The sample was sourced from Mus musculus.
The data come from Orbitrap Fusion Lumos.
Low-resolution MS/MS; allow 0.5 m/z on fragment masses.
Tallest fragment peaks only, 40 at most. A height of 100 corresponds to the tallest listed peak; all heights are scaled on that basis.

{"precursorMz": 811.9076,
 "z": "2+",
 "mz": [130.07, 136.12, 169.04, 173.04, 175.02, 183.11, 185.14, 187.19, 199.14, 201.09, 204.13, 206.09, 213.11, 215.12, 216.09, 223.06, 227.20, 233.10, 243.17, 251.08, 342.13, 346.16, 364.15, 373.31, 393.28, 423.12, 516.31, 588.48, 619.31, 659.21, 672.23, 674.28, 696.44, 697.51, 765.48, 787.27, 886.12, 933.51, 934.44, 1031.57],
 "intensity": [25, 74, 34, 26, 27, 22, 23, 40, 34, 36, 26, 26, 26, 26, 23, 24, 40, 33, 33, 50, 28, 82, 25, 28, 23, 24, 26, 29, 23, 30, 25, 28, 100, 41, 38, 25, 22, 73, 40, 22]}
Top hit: YSLIDPAS(+79.97)PPELLK (0.99)
PTMs: phosphorylation on S8
Elemental formula: C72H116N15O25P
Calculated monoisotopic mass: 1621.8004 Da
Error: +0.1 ppm
Cleavages seen: 6 of 13
Source protein: CAP-Gly domain-containing linker protein 2 (Clip2, Q9Z0H8)
Protein positions: 973-986
Residues whose order the peaks leave open: Y1-S2, I4-D5, A7-S8, P9-E11, L12-K14
Fragment annotation:
130.07 y1-NH3
223.06 a2
233.10 b2-H2O
251.08 b2
346.16 b3-H2O
364.15 b3
373.31 y3
516.31 y9++
696.44 y6
697.51 y6 isotope
765.48 y7-H3PO4
933.51 y9-H3PO4
934.44 y8
1031.57 y9